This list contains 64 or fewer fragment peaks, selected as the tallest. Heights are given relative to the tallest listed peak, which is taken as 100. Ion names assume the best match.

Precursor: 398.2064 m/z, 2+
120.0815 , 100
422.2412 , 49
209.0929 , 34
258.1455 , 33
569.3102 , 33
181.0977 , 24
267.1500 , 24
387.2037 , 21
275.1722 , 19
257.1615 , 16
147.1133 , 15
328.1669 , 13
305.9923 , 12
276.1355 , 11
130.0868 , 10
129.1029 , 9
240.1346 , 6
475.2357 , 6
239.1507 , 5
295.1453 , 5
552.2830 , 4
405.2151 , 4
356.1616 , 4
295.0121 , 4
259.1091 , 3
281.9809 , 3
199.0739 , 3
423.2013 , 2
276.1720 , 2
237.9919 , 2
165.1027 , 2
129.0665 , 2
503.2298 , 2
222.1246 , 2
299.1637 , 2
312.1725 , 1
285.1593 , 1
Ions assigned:
* 147.1133 = y1 +K
* 275.1722 = y2 +Q
* 422.2412 = y3 +F
* 569.3102 = y4 +F
* 285.1593 = y4^2
* 129.1029 = y1-H2O
* 130.0868 = y1-NH3
* 257.1615 = y2-H2O
* 258.1455 = y2-NH3
* 405.2151 = y3-NH3
* 552.2830 = y4-NH3
* 209.0929 = b2-H2O
* 356.1616 = b3-H2O
* 503.2298 = b4-H2O
* 267.1500 = internal-FF-CO
* 276.1355 = internal-FQ
* 295.1453 = internal-FF
* 423.2013 = internal-FFQ
* 120.0815 = immonium F
Peptide call: Q[Deamidated]PFFQK (firm)
PTMs: deamidation on Q1 | Chemical formula: C39H54N8O10 | Precursor mass error: +2.5 ppm | Explained intensity: 77% | Stretches of unproven order: Q1-P2

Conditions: Taxon: Homo sapiens. Digestion protease: trypsin. Fragmented using HCD.